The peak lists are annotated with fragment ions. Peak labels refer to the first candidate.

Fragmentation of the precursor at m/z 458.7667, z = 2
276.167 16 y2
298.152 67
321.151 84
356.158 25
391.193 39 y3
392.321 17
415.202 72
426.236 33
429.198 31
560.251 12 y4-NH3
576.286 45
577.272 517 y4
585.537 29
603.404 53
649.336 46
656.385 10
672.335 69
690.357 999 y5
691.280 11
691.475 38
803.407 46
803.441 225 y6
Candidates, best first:
1) ILLWDTR: 0.98
Formula: C43H69N11O11
Bond coverage: 5 of 6
Observed mass: 915.519 Da
Order not shown by the fragments: T6-R7

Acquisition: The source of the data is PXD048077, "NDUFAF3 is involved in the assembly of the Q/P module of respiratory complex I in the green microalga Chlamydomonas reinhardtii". Species sampled: Chlamydomonas reinhardtii. The sample: material: purified mitochondria; extract: immunoprecipitation eluate. The digesting enzyme was trypsin. Data were collected on Q Exactive.